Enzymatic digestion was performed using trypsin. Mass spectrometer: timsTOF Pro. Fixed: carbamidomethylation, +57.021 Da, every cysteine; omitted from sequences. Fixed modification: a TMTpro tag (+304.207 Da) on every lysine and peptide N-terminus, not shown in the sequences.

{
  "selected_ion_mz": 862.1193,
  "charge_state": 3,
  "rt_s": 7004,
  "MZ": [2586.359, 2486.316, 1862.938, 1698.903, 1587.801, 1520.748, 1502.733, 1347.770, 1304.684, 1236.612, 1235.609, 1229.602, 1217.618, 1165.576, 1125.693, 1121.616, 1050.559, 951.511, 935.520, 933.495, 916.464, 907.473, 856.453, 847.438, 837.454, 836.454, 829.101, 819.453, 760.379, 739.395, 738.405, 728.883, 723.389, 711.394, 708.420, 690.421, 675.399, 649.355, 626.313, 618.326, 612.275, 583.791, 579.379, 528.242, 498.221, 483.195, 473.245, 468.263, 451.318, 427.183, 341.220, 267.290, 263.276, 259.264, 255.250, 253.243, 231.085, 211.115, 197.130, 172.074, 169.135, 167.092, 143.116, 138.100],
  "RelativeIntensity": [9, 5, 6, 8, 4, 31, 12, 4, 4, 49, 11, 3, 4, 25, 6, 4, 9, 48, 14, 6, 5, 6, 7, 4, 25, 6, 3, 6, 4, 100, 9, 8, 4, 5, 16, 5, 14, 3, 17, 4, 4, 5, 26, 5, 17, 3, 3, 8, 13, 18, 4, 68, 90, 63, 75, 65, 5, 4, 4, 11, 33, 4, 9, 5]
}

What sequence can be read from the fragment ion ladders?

With m/z 862.1193 and charge 3+, the precursor has a neutral mass of 2583.336 Da.

y series, read from the C-terminus, beginning at water plus a proton (19.018):
y1 451.318: +432.300 = K(+304.21)
y2 579.379: +128.061 = Q
y3 708.420: +129.041 = E
y4 837.454: +129.034 = E
y5 951.511: +114.057 = N
y7 1121.616: +170.105 = a gap (could be A + V, or G + L/I, in either order)
Remaining mass between the last y ion and MH+: 1462.73 = residues not identified by this step

With a proton (1.007) as the starting point, the b ladder from the N-terminus reads:
b(n) 626.313: +625.306 = residues not identified by this step
b(n) 739.395: +113.082 = L/I
b(n) 836.454: +97.059 = P
b(n) 935.520: +99.066 = V
b(n) 1050.559: +115.039 = D
b(n) 1165.576: +115.017 = D
b(n) 1236.612: +71.036 = A
b(n) 1520.748: +284.136 = a gap (could be F + H, in either order)

The complement of y 1121.616 lies 227.12 from b 1236.612: a gap (could be A + R, or L/I + N, or Q + V, in either order)
The complement of y 1121.616 lies 57.01 from b 1520.748: G
The complement of y 951.511 lies 113.09 from b 1520.748: L/I

Sequence with mass gaps: [625.306 Da]LPVDDA[227.12 Da]GLNEEQK. Each L may be isoleucine.

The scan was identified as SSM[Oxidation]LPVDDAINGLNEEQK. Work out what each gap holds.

625.306 = [TMTpro]-SSM[Oxidation] (calculated 625.307)
227.12 = IN (calculated 227.127)
The whole peptide comes to 2583.335 Da, against 2583.336 measured.

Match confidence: 0.99
Fragment matches: 451.318: y1 | 579.379: y2 | 708.420: y3 | 837.454: y4 | 951.511: y5 | 1121.616: y7 | 618.326: y8²⁺ | 626.313: b3 | 739.395: b4 | 836.454: b5 | 935.520: b6 | 1050.559: b7 | 1165.576: b8 | 1236.612: b9 | 1520.748: b12 | 690.421: y3-H2O | 819.453: y4-H2O | 933.495: y5-H2O | 675.399: b4-CH4SO | 1502.733: b12-H2O | 856.453: precursor-NH3³⁺ | 427.183: PVDD internal | 498.221: PVDDA internal